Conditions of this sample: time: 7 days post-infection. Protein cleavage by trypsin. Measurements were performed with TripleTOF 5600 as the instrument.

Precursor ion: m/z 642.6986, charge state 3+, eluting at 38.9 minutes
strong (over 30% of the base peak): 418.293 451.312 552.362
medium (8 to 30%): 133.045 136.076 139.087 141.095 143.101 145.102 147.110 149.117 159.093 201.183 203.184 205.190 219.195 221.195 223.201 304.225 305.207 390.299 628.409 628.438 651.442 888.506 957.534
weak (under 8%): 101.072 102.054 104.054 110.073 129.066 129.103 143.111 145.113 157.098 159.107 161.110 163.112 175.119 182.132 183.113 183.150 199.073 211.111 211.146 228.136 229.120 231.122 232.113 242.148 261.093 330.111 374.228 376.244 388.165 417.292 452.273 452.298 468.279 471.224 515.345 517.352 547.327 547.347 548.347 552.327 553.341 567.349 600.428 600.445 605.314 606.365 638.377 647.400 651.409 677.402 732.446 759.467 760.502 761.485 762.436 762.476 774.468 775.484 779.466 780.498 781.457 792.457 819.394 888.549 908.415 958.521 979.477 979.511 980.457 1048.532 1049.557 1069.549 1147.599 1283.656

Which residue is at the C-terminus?
Lysine, symbol K.

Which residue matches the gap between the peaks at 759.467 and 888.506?
The match is glutamate (E): gap 129.039, residue mass 129.043.

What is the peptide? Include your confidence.
(itraq8)-LPLMEC(cam)VQVTK(itraq8) [high]

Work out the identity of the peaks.
451.31 -> y1+; 552.36 -> y2+; 418.29 -> b1+; 515.35 -> b2+; 628.44 -> b3+; 759.47 -> b4+; 888.51 -> b5+; 1048.53 -> b6+; 1147.60 -> b7+; 761.49 -> y4-H2O+; 390.30 -> a1+; 600.45 -> a3+; 471.22 -> internal PLME; 102.05 -> immonium E; 104.05 -> immonium M

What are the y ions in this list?
y1 and y2.

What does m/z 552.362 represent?
The ion at m/z 552.362 is y2+, corresponding to the last 2 residues (TK), charge 1+.